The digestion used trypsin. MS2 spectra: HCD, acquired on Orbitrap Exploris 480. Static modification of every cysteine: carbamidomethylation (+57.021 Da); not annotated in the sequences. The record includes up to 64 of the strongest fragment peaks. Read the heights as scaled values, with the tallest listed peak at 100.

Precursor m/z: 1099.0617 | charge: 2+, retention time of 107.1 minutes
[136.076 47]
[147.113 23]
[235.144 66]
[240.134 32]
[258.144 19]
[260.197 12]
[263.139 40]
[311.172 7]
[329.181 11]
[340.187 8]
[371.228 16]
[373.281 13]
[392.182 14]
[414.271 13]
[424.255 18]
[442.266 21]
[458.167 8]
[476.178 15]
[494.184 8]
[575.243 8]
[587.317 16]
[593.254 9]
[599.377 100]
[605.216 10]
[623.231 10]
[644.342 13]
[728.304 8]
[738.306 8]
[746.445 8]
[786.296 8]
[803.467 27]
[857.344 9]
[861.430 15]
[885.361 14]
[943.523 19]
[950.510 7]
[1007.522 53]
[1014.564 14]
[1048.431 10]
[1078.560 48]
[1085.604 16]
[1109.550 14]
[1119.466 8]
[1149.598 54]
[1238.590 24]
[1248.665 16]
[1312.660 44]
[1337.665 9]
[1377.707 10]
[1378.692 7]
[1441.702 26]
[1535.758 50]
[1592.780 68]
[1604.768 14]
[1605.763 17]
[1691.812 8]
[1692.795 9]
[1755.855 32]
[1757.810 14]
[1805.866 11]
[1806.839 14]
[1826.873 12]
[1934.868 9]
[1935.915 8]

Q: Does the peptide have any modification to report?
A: Negative.

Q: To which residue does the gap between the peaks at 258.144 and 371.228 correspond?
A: The difference is 113.084, which corresponds to leucine or isoleucine (L/I), residue mass 113.084.

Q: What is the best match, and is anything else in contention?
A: GTVLAYGPTVETFTQENLEK
Confidence: very likely

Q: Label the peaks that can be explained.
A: 136.076: imm. Y, 147.113: y1, 240.134: b3-H2O, 258.144: b3, 371.228: b4, 414.271: a5, 424.255: b5-H2O, 442.266: b5, 587.317: b6-H2O, 644.342: b7-H2O, 861.430: y7, 1109.550: y9, 1238.590: y10, 1337.665: y11, 1535.758: y13, 1592.780: y14, 1755.855: y15, 1826.873: y16
Probable second peptide in the scan: YVEGGSYEYAAGM[Oxidation]GFPELIK, 2+, precursor 1099.00. Ions: 260.197: y2, 263.139: b2, 373.281: y3, 392.182: b3, 593.254: b6, 599.377: y5, 746.445: y6, 803.467: y7, 885.361: b8, 1007.522: y9, 1048.431: b9, 1078.560: y10, 1119.466: b10, 1149.598: y11, 1312.660: y12, 1441.702: y13, 1604.768: y14